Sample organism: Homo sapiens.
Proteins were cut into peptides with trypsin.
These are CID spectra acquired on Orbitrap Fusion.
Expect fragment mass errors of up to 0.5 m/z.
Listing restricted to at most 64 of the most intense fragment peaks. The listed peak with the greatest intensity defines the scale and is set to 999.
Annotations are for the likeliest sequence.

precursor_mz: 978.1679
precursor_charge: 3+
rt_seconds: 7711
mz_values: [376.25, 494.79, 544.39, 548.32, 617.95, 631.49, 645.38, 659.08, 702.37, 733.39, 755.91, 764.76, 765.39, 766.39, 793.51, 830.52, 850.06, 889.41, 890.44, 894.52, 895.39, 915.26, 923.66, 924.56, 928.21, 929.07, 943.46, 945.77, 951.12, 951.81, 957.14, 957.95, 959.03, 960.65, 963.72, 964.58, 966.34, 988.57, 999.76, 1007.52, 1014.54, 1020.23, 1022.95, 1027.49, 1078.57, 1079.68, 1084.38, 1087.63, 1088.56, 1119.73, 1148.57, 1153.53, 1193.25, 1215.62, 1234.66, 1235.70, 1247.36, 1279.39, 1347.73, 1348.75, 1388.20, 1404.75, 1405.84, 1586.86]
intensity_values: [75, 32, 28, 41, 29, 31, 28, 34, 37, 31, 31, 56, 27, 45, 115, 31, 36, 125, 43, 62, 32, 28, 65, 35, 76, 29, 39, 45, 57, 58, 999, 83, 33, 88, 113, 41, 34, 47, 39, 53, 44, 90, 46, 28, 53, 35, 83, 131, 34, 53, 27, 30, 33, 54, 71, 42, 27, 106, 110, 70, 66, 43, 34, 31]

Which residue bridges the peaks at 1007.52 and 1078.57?
The separation is 71.05, consistent with alanine (A) at residue mass 71.04.

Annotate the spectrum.
376.25 y1 +K[+229.1629], 548.32 y3 +GD, 766.39 y5 +AM[+15.9949], 894.52 y6 +Q, 1007.52 y7 +I, 1078.57 y8 +A, 793.51 y13^2+, 850.06 y14^2+ +I, 923.66 y15^2+ +F, 645.38 b4, 889.41 b6 +ED, 988.57 b7 +V, 1087.63 b8 +V, 1234.66 b9 +F, 1347.73 b10 +I, 1404.75 b11 +G, 963.72 b16^2+, 1020.23 b17^2+ +I, 1084.38 b18^2+ +Q, 1119.73 b19^2+ +A, 1193.25 b20^2+ +M[+15.9949], 1279.39 b22^2+ +GD, 890.44 b6 isotope, 895.39 y6 isotope, 1079.68 y8 isotope, 1088.56 b8 isotope, 1235.70 b9 isotope, 1348.75 b10 isotope, 1405.84 b11 isotope

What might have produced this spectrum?
[+229.1629]-C[+57.0215]LAAEDVVFIGPDTHAIQAM[+15.9949]GDK[+229.1629]
How sure: very strong, 99%
Also possible: none close

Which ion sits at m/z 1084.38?
m/z 1084.38 is assigned as b18^2+, that is, the first 18 residues (CLAAEDVVFIGPDTHAIQ), charge 2+.

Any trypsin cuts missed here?
None present.

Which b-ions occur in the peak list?
b4, b6, b7, b8, b9, b10, b11, b16, b17, b18, b19, b20 and b22.

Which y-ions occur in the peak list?
y1, y3, y5, y6, y7, y8, y13, y14 and y15.